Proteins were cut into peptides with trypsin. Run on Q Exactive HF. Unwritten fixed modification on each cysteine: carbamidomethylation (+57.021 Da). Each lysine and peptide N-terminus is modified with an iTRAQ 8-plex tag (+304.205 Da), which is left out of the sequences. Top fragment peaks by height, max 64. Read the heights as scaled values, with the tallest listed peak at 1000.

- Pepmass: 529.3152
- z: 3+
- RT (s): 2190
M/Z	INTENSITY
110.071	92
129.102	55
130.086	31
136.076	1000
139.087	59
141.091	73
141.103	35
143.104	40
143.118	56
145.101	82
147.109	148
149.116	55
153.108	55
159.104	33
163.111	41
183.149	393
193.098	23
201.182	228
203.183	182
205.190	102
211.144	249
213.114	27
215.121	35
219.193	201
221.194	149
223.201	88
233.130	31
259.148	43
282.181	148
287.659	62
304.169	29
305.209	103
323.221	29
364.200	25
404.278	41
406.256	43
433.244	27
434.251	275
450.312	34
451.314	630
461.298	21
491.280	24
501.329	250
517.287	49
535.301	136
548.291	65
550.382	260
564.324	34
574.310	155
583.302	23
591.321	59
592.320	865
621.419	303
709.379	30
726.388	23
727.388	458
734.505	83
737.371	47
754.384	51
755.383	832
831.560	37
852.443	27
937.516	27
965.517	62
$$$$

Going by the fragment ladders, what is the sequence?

With m/z 529.3152 and charge 3+, the precursor has a neutral mass of 1584.924 Da.

y series, read from the C-terminus, starting from water plus a proton (19.018):
y1 451.314: +432.296 = K(+304.21)
y2 550.382: +99.068 = V
y3 621.419: +71.037 = A
y4 734.505: +113.086 = L/I
y5 831.560: +97.055 = P
Remaining mass between the last y ion and MH+: 754.37 = a gap (residues unknown)

Series: b; read from: N-terminus; start: a proton (1.007):
b1 434.251: +433.244 = E with the terminal +304.21
b2 535.301: +101.050 = T
b3 592.320: +57.019 = G
b4 755.383: +163.063 = Y
b5 852.443: +97.060 = P
b6 965.517: +113.074 = L/I
Remainder from the last b ion to MH+ minus water: 602.40 = a gap (residues unknown)

The matching sequence is ETGYPLAVK, which has a calculated mass of 1584.934 Da. The ladders do not distinguish L from I.

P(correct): 99%
Interpreted peaks:
imm Y: 136.076
b3: 592.320
b4: 755.383
y1: 451.314
a4: 727.388
internal PL-28: 183.149
y3: 621.419
b1: 434.251
y2: 550.382
internal PL: 211.144
b3-18: 574.310
internal PLA: 282.181
b2: 535.301
cleaved tag: 305.209
y4: 734.505
b6: 965.517
b2-18: 517.287
b4-18: 737.371
a1: 406.256
y5: 831.560
a3: 564.324
b5: 852.443